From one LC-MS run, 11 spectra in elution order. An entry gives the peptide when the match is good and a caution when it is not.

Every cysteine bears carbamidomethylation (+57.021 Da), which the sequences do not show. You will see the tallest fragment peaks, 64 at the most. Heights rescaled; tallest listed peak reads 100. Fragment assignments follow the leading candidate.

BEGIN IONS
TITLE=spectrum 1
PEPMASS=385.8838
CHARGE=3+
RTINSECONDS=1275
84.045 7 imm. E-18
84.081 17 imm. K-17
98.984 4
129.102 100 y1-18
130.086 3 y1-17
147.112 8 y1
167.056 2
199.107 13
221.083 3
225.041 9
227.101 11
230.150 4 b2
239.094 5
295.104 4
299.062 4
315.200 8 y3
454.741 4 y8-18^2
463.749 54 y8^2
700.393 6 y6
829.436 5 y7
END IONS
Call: TKPEQEKPAK
Estimated probability: 0.99
Intensity explained: 80%
Organism: Pseudomonas putida
Residues the ladder does not order: T1-K2, Q5-K7, P8-A9

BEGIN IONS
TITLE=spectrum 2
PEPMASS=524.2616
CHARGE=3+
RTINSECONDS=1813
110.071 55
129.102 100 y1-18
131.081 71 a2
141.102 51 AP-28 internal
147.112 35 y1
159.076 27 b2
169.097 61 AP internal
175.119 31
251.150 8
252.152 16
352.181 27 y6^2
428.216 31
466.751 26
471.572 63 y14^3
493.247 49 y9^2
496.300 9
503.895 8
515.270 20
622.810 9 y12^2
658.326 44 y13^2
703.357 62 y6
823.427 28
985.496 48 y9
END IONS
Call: SAPASTAPANPDKTDK
Estimated probability: 0.90
Intensity explained: 74%
Organism: Pseudomonas putida
Residues the ladder does not order: S1-A2, S5-A7, P8-N10, P11-D15

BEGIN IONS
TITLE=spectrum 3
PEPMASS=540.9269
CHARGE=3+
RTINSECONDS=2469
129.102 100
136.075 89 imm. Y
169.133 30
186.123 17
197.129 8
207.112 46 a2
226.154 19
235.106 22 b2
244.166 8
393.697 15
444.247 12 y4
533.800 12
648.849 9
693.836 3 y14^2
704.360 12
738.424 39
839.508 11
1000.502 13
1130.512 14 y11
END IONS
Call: YAAGKPACATDAPKAE
Estimated probability: 0.60

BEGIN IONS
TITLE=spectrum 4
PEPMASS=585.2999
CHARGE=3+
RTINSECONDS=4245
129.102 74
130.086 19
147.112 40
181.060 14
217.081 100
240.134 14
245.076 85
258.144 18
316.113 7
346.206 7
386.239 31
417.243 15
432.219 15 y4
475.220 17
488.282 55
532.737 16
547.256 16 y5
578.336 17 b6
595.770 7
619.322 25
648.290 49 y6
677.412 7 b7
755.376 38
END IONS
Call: RPGAPVVSENVTDAGER
Estimated probability: 0.90
Intensity explained: 15%
Organism: Pseudomonas putida
Residues the ladder does not order: R1-V6, S8-V11, A14-R17

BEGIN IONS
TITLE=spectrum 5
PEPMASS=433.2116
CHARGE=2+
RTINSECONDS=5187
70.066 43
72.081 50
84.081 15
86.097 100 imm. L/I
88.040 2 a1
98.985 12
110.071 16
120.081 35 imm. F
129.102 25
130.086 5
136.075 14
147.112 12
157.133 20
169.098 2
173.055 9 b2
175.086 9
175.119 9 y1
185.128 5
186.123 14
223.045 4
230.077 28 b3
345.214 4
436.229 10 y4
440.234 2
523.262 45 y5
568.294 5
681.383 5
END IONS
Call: DGGLSGFGR
Estimated probability: 0.99
Intensity explained: 47%
Organism: Pseudomonas putida
Residues the ladder does not order: D1-G2, G6-G8

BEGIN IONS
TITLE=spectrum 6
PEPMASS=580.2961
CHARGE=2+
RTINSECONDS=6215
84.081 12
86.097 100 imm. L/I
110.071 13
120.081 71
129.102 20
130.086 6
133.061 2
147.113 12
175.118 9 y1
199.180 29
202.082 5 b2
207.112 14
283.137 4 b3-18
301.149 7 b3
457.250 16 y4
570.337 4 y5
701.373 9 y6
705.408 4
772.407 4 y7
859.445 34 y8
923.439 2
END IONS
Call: NSVSAMLPNAR
Estimated probability: 0.99
Intensity explained: 51%
Organism: Pseudomonas putida
Residues the ladder does not order: N1-S2, P8-A10

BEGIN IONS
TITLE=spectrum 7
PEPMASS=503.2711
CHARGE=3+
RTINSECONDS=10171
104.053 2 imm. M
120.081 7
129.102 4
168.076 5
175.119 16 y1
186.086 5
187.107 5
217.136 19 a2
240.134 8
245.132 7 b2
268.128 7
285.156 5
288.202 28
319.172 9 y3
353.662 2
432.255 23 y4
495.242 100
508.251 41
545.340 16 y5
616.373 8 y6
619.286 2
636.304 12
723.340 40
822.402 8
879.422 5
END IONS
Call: MLMASGVTTAIISGR
Estimated probability: 0.90
Intensity explained: 26%
Organism: Pseudomonas putida
Residues the ladder does not order: M1-L2, M3-T9, S13-G14

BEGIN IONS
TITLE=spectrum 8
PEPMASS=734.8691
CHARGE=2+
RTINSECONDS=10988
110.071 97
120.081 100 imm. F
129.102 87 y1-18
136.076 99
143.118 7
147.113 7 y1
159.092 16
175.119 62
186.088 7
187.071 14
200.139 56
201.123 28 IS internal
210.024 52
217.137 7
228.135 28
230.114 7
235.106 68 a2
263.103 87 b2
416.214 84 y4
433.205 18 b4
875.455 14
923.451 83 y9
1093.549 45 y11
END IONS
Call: DFIGISFTTAPDGK
Estimated probability: 0.90
Intensity explained: 57%
Organism: Pseudomonas putida
Residues the ladder does not order: D1-F2, S6-A10, P11-G13

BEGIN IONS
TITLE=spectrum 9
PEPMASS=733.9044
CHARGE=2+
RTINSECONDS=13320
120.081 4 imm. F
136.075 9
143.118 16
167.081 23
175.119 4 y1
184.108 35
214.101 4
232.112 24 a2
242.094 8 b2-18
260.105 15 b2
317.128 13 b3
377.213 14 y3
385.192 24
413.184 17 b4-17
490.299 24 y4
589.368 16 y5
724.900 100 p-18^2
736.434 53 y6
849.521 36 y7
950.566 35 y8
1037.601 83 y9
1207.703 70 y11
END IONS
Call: QMGLSTLFVLTTR
Estimated probability: 0.99
Intensity explained: 82%
Organism: Pseudomonas putida
Residues the ladder does not order: Q1-M2

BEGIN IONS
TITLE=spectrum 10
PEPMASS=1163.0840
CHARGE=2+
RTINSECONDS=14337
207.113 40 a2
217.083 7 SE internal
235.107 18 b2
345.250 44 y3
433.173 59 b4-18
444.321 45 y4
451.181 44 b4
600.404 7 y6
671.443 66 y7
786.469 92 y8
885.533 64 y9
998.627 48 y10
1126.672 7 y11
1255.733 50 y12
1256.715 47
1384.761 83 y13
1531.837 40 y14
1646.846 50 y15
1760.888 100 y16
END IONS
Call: AYSEINDFEEQLVDAGVVVVK selected as M+1
Estimated probability: 0.90
Intensity explained: 95%
Residues the ladder does not order: A1-Y2, S3-E4, G16-V17, V19-K21

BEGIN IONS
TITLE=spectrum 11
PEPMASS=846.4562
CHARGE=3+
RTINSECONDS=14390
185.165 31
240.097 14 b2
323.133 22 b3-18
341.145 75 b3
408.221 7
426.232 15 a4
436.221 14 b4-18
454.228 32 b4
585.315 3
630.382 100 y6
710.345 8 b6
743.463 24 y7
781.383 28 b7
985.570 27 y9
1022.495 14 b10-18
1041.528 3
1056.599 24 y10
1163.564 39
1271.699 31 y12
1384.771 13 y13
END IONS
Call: [-17.0265]-QQTLQQASTAILSQANQLPSSVLK
Estimated probability: 0.90
Intensity explained: 84%
Organism: Pseudomonas putida
Residues the ladder does not order: Q1-Q2, S8-I11, S13-Q14, N16-Q17, P19-K24

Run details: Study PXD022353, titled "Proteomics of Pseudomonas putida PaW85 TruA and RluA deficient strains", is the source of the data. The material is from Pseudomonas putida KT2440. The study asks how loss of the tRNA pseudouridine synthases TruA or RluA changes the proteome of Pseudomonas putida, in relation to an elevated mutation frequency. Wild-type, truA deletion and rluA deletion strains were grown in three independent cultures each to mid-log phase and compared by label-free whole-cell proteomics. Recorded for this sample: strain: PaW85 (KT2440 isogenic); material: whole cells; genotype: rluA deletion; medium: M9 glucose + casamino acids; time: mid-log phase. Enzymatic digestion was performed using trypsin. Source instrument: LTQ Orbitrap XL.